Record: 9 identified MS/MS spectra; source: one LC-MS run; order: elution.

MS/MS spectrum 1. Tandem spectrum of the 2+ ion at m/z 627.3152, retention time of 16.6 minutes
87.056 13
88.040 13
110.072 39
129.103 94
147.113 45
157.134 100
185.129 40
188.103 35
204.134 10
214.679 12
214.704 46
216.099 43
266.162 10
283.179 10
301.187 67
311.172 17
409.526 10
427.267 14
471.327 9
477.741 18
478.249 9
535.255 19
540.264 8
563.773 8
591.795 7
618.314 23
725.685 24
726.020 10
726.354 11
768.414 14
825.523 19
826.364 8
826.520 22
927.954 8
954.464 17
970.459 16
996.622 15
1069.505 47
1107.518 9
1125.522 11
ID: AIDGEEQRAHK
Probability: 99%
Explained peaks: 88.040 -> Imm-D; 110.072 -> Imm-H; 129.103 -> y1-H2O; 147.113 -> y1; 157.134 -> a2; 185.129 -> b2; 266.162 -> y2-H2O; 477.741 -> y8++; 535.255 -> y9++; 591.795 -> y10++; 618.314 -> precursor-H2O++; 768.414 -> y6; 954.464 -> y8; 970.459 -> b9; 1069.505 -> y9; 1107.518 -> b10

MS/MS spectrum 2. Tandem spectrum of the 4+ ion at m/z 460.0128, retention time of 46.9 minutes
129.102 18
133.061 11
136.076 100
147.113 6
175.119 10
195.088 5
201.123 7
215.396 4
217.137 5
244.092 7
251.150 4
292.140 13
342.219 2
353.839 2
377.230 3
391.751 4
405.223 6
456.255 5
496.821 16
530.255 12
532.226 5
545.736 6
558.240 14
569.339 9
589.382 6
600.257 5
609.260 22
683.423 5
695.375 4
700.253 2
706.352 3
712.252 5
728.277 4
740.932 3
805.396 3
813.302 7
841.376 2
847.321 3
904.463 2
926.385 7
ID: DQLDSTGKPLVALPARR
Probability: 90%
Explained peaks: 175.119 -> y1; 244.092 -> b2; 342.219 -> y6++; 391.751 -> y7++; 496.821 -> y9++; 589.382 -> y11++; 683.423 -> y6; 740.932 -> y14++

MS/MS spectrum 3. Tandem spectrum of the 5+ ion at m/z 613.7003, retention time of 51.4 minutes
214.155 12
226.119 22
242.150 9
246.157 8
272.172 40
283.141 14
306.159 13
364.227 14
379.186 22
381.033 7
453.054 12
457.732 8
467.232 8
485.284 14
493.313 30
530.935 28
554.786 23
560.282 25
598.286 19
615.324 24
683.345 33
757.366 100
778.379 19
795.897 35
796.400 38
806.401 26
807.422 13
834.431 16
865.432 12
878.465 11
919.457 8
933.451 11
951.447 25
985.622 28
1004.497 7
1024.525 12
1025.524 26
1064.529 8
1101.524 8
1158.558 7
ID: GMQGPPGPRENQGPAPQGLMIGHPPQEMR
Probability: 90%
Explained peaks: 226.119 -> internal-GPA; 283.141 -> internal-QGP; 306.159 -> y2; 379.186 -> y6++; 530.935 -> y14+++; 598.286 -> y10++; 683.345 -> y12++; 757.366 -> y6; 795.897 -> y14++; 796.400 -> y14++ M+1; 865.432 -> y24+++; 951.447 -> y8; 1064.529 -> y9

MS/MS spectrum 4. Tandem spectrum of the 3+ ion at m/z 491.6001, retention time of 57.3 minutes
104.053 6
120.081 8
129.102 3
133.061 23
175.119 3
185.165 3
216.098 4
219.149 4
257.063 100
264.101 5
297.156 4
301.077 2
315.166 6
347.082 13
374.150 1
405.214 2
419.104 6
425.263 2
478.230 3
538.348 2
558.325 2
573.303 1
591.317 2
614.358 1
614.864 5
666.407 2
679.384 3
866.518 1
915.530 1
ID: VFGTDSSLQIHLR
Probability: 90%
Explained peaks: 120.081 -> Imm-F; 175.119 -> y1; 219.149 -> a2; 405.214 -> b4; 425.263 -> y3; 538.348 -> y4; 666.407 -> y5; 866.518 -> y7

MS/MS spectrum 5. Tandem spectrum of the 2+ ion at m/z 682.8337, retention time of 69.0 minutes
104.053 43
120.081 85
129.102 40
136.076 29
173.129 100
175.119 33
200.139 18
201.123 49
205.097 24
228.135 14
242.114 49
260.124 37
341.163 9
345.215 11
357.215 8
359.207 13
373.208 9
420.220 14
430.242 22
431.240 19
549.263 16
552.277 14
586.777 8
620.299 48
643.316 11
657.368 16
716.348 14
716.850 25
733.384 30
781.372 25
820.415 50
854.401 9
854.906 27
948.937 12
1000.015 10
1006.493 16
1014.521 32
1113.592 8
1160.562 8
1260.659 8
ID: GFGPWSLAEASSR
Probability: 99%
Explained peaks: 120.081 -> Imm-F; 175.119 -> y1; 205.097 -> b2; 341.163 -> b4-H2O; 420.220 -> y4; 549.263 -> y5; 552.277 -> y10++; 620.299 -> y6; 733.384 -> y7; 820.415 -> y8; 1006.493 -> y9; 1160.562 -> y11
Another precursor seems to contribute: TSAIPASVNLADSRTPAAAAAMNLASPR (4+, m/z 681.86): 260.124 -> b3; 373.208 -> b4; 430.242 -> y4; 657.368 -> y6

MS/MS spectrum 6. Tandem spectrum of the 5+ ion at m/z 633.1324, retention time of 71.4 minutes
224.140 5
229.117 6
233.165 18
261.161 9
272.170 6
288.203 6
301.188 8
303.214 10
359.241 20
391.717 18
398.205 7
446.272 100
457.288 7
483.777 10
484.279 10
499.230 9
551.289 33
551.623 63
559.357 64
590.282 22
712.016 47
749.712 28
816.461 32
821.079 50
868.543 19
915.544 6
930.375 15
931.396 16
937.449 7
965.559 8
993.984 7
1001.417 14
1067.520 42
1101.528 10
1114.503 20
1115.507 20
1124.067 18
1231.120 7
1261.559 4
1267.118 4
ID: IFGANKNKPEDYQGGRTGEAIVDAALSALR
Probability: 90%
Explained peaks: 233.165 -> a2; 261.161 -> b2; 288.203 -> y2; 359.241 -> y3; 446.272 -> y4; 559.357 -> y5; 712.016 -> b20+++; 749.712 -> b21+++; 816.461 -> y8; 821.079 -> b23+++; 1067.520 -> b20++; 1124.067 -> b21++; 1231.120 -> b23++

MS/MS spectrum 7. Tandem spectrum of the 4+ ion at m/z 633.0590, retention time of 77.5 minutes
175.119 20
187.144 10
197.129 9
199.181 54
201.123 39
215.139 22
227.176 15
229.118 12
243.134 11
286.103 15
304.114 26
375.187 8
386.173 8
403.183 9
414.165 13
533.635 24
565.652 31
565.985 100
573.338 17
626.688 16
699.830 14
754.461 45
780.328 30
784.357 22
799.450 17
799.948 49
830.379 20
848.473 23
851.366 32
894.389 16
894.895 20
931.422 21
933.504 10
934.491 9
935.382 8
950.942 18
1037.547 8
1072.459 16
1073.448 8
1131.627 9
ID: LITSDVLEEMLNVHDHYQNMK
Probability: 90%
Explained peaks: 199.181 -> a2; 227.176 -> b2; 699.830 -> y11++; 894.389 -> y14++; 894.895 -> y14++ M+1; 950.942 -> y15++; 1072.459 -> y8

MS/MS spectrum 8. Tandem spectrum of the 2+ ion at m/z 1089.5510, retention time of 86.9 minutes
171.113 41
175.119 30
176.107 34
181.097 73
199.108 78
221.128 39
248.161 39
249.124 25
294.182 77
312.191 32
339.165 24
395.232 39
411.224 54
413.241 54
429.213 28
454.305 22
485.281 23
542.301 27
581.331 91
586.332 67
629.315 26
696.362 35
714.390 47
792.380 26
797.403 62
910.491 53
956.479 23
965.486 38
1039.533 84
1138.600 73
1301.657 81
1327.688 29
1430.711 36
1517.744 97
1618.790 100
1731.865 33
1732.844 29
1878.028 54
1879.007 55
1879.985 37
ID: FTPTLTSEYVELTDGLYTK
Probability: 99%
Explained peaks: 171.113 -> internal-GL; 181.097 -> internal-TP-H2O; 199.108 -> internal-TP; 221.128 -> a2; 248.161 -> y2; 249.124 -> b2; 294.182 -> internal-PTL-H2O; 312.191 -> internal-PTL; 411.224 -> y3; 413.241 -> internal-TPTL; 429.213 -> b4-H2O; 542.301 -> b5-H2O; 581.331 -> y5; 629.315 -> internal-PTLTSE; 696.362 -> y6; 797.403 -> y7; 910.491 -> y8; 956.479 -> y17-H2O++; 965.486 -> y17++; 1039.533 -> y9; 1138.600 -> y10; 1301.657 -> y11; 1430.711 -> y12; 1517.744 -> y13; 1618.790 -> y14; 1731.865 -> y15

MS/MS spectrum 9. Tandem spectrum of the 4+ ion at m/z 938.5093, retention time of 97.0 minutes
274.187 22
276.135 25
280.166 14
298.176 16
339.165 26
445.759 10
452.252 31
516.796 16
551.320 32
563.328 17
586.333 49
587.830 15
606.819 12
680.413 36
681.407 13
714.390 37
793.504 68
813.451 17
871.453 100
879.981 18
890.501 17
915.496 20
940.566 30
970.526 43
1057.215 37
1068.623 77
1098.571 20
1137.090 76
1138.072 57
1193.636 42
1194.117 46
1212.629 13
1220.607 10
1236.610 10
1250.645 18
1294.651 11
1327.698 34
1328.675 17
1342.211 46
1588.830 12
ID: IRAPEIIFQPSLIGEEQAGIAETLHFVLDRYPK
Probability: 90%
Explained peaks: 276.135 -> internal-FQ; 280.166 -> internal-PSL-H2O; 298.176 -> internal-PSL; 445.759 -> y7++; 563.328 -> y4; 587.830 -> y9++; 680.413 -> b6; 793.504 -> b7; 871.453 -> y15-NH3++; 879.981 -> y15++; 890.501 -> y7; 915.496 -> y16++; 940.566 -> b8; 970.526 -> y17-H2O++; 1068.623 -> b9; 1137.090 -> y20++; 1193.636 -> y21++; 1342.211 -> y24++; 1588.830 -> y13

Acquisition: Organism: Mus musculus. Conditions of this sample: material: nuclear extract; extract: GFP-trap immunoprecipitate. The digestion used trypsin. Fragment spectra were generated by HCD and measured on Q Exactive HF-X.